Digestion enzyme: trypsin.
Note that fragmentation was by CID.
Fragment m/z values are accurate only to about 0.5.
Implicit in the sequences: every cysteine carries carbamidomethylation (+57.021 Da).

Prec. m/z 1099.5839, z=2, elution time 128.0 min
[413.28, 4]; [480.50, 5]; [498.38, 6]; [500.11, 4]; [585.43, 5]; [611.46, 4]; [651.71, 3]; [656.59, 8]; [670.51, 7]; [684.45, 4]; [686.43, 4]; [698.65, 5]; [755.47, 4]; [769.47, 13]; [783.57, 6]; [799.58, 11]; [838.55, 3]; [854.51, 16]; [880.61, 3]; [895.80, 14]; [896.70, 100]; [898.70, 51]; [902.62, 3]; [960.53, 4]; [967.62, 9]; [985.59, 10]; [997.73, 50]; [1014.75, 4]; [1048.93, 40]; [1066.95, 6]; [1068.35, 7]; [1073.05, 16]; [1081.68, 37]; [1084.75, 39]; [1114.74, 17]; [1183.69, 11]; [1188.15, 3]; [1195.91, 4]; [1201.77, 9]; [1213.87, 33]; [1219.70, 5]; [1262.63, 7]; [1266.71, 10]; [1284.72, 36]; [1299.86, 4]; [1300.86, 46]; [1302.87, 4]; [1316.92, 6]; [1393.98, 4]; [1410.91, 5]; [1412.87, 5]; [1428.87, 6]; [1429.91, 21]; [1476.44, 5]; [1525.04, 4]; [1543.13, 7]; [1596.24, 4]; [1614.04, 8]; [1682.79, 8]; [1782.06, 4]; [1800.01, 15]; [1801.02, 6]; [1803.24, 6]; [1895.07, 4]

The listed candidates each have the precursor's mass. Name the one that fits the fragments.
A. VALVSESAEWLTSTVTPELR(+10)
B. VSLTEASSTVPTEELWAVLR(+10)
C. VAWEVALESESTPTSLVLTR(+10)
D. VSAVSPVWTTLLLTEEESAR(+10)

Answer: C (VAWEVALESESTPTSLVLTR(+10)).

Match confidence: secure, 99%
Matched peaks: 896.70 = y_8 | 898.70 = b_8 | 997.73 = y_9 | 1300.86 = y_12 | 1084.75 = y_10 | 1284.72 = b_12-H2O | 1213.87 = y_11 | 1429.91 = y_13 | 1114.74 = b_10 | 1800.01 = b_17 | 769.47 = b_7 | 799.58 = y_7 | 1183.69 = b_11-H2O | 985.59 = b_9 | 967.62 = b_9-H2O | 1201.77 = b_11 | 656.59 = b_6 | 1614.04 = y_15 | 1801.02 = b_17 isotope | 498.38 = y_4 | 585.43 = b_5 | 480.50 = y_4-H2O | 1412.87 = y_13-NH3 | 698.65 = y_6 | 1895.07 = b_18-H2O | 1782.06 = b_17-H2O | 1014.75 = y_18 2+ | 611.46 = y_5 | 1195.91 = y_11-H2O | 1525.04 = y_14-H2O | 1302.87 = b_12 | 880.61 = b_8-H2O